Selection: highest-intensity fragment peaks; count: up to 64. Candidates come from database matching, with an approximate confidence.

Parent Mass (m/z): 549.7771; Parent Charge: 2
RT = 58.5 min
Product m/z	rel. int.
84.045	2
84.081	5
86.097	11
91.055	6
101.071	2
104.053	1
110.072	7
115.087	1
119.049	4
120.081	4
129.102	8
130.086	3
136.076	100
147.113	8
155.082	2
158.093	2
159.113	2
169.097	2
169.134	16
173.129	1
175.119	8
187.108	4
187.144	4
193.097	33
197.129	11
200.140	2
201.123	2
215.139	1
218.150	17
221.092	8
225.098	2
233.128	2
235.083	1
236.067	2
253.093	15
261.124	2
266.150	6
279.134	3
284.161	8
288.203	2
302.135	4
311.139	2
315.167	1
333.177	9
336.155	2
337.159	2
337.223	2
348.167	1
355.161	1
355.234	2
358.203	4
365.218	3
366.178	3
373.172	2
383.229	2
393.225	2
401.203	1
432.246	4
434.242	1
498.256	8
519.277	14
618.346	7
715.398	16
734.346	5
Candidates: {"GYYPVSVDAK": "99%"}
Modified residues: none
Molecular formula: C51H75N11O16
Theoretical neutral mass: 1097.5393 Da
Error: +0.3 ppm
Intensity explained: 74%
Backbone bonds with an ion: 8 of 9
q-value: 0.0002
Order taken from the database: G1-Y2
Peak annotations:
136.076,immonium Y
193.097,a2+
218.150,y2+
169.134,internal-PV-CO
715.398,y7+
519.277,y5+
197.129,internal-PV
333.177,y3+
129.102,y1-H2O+
284.161,internal-PVS
498.256,internal-PVSVD
221.092,b2+
147.113,y1+
618.346,y6+
266.150,internal-PVS-H2O
84.081,immonium K-NH3
302.135,internal-SVD
358.203,y7++
187.108,internal-VS
432.246,y4+
130.086,y1-NH3+
261.124,internal-YP
233.128,internal-YP-CO
200.140,y2-H2O+
159.113,internal-VS-CO
169.097,internal-VS-H2O
373.172,internal-SVDA
383.229,internal-PVSV
201.123,y2-NH3+
401.203,internal-VSVD
315.167,y3-H2O+

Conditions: The material is from Staphylococcus aureus. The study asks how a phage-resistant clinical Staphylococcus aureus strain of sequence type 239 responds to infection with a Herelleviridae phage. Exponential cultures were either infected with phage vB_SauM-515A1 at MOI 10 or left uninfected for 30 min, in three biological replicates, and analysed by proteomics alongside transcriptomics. Experimental condition: strain: SA191REV (sequence type 239); material: cells; medium: LB. The digesting enzyme was trypsin. Instrument used: Q Exactive HF.